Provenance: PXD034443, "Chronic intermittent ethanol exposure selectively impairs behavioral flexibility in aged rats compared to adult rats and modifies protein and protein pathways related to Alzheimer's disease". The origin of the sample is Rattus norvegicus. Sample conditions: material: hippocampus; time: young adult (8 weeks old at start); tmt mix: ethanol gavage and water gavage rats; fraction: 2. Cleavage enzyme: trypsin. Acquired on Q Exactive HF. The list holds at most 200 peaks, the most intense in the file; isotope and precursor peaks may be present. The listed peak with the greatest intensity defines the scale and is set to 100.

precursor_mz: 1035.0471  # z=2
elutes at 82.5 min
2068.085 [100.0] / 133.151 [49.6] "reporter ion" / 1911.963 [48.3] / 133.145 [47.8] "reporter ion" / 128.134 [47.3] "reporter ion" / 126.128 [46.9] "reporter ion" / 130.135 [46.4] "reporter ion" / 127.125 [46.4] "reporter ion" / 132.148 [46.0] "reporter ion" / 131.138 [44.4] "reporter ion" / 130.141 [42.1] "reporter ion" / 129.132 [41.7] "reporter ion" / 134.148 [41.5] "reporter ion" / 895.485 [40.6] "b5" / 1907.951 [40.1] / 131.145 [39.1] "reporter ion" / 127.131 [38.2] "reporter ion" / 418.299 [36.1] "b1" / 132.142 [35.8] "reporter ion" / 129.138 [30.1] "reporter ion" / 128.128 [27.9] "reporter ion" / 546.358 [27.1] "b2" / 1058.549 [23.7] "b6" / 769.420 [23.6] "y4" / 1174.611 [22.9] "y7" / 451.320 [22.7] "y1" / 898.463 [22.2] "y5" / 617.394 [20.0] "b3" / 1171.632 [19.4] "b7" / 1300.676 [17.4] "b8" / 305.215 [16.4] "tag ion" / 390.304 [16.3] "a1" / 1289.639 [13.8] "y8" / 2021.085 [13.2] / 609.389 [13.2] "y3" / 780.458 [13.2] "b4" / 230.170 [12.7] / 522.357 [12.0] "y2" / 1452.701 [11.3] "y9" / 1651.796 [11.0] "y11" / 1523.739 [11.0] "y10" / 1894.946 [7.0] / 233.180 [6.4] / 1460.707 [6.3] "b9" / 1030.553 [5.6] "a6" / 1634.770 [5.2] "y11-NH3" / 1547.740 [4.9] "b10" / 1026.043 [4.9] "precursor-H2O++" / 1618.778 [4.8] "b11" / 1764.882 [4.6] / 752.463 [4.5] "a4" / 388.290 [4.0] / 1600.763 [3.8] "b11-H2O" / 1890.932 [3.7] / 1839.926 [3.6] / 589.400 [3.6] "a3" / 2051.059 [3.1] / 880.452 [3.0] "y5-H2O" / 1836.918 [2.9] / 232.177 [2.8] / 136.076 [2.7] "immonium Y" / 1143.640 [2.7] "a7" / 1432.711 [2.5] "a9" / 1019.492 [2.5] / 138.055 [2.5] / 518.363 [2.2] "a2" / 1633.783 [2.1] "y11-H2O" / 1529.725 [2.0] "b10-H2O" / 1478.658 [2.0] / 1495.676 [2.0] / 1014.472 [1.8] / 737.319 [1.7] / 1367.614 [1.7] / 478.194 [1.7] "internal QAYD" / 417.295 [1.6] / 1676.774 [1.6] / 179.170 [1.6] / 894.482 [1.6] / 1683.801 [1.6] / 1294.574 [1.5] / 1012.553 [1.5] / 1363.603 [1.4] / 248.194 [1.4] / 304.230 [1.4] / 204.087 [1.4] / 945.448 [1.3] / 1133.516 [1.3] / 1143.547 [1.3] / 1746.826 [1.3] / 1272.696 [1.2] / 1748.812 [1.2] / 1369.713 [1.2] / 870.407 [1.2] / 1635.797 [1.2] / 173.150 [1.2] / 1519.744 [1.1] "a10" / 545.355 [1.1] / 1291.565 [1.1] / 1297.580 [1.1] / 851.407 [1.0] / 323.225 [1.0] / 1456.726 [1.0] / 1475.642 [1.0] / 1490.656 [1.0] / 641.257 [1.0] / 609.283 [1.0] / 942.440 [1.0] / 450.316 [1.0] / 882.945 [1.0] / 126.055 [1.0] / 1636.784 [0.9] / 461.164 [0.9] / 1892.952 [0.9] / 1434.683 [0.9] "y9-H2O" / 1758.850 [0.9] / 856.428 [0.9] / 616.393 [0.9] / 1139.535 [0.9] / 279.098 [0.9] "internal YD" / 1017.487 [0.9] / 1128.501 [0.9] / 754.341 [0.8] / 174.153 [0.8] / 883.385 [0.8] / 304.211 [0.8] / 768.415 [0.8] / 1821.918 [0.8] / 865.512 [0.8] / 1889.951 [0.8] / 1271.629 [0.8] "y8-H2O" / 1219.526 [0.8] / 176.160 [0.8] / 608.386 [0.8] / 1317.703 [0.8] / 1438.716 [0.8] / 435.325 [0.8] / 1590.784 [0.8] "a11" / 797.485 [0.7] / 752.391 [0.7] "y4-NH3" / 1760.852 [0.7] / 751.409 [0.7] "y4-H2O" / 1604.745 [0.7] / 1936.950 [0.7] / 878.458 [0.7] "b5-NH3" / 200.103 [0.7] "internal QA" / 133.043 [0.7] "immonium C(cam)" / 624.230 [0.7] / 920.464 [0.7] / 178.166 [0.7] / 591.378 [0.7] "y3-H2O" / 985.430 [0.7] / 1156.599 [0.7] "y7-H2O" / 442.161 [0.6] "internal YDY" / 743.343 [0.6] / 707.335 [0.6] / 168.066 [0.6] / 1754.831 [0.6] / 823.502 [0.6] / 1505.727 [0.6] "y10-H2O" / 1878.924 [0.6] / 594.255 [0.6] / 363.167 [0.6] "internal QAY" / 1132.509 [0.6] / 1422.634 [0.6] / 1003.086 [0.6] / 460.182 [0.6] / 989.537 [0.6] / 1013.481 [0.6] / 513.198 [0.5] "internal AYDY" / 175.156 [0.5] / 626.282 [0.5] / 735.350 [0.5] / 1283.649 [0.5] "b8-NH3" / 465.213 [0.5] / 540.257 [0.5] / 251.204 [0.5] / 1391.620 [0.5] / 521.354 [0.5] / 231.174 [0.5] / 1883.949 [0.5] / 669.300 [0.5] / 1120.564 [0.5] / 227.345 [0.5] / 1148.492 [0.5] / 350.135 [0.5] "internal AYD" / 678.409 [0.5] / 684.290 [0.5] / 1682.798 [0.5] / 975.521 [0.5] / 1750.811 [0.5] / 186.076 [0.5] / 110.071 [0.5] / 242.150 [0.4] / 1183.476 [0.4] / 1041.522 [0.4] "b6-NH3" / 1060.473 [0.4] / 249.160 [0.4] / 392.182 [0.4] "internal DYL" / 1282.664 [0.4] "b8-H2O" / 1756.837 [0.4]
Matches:
- (+304.21)-IQAYDYLEC(+57.02)SAK(+304.21) - 99%
Formula: C80[13C]14H147N17[15N]4O28S; Precursor error: +0.0 ppm; Protein: Rho-related GTP-binding protein RhoB (Rhob, P62747); Residues: 151-162; Observed mass: 2068.080 Da; Residues whose order the peaks leave open: none